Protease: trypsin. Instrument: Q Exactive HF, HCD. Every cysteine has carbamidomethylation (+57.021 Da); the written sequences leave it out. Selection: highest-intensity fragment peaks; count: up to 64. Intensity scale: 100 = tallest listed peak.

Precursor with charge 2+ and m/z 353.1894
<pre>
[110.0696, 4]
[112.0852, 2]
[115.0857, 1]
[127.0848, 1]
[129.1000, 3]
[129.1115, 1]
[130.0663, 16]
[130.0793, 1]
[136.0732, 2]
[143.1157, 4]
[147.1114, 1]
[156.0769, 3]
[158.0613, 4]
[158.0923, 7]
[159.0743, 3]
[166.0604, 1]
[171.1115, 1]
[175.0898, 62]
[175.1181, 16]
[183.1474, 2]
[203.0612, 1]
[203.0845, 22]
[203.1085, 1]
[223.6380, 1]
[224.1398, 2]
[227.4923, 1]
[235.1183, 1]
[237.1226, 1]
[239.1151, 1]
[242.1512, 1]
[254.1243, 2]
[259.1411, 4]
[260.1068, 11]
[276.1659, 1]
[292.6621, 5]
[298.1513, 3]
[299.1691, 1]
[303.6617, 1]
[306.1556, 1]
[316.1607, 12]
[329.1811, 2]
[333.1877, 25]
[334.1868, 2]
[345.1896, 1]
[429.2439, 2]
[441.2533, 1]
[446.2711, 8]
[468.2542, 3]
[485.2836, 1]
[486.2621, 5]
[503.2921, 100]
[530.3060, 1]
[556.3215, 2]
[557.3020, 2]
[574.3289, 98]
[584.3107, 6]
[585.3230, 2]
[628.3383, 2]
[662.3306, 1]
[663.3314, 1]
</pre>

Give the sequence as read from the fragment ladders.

The precursor at m/z 353.1894 with charge 2+ has a neutral mass of 704.364 Da.

y ladder (C-terminus first), start = water + proton (19.018):
y1 175.1181: +156.1003 = R
y2 276.1659: +101.0478 = T
y3 333.1877: +57.0218 = G
y4 446.2711: +113.0834 = L/I
y5 503.2921: +57.0210 = G
y6 574.3289: +71.0368 = A
Gap between the last y ion and the whole peptide (MH+): 131.04 = M

b series, reading in from the N-terminus, initial value a proton (1.007):
b2 203.0845: +202.0772 = a gap, perhaps A + M, or D + S, or T + T
b3 260.1068: +57.0223 = G

Spectrum assigned to MAGIGTR (calc. 704.364 Da). The masses do not tell L from I, so that choice is not read from the ladders.

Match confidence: 0.99
Identified fragments:
* 112.0852 = imm. R-17
* 129.1115 = imm. R
* 143.1157 = internal GI-28
* 158.0923 = y1-17
* 159.0743 = internal GT
* 171.1115 = internal GI
* 175.0898 = a2
* 175.1181 = y1
* 203.0845 = b2
* 223.6380 = y4^2
* 242.1512 = internal AGI
* 259.1411 = y2-17
* 260.1068 = b3
* 276.1659 = y2
* 299.1691 = internal AGIG
* 316.1607 = y3-17
* 329.1811 = internal GIGT
* 333.1877 = y3
* 429.2439 = y4-17
* 446.2711 = y4
* 485.2836 = y5-18
* 486.2621 = y5-17
* 503.2921 = y5
* 556.3215 = y6-18
* 557.3020 = y6-17
* 574.3289 = y6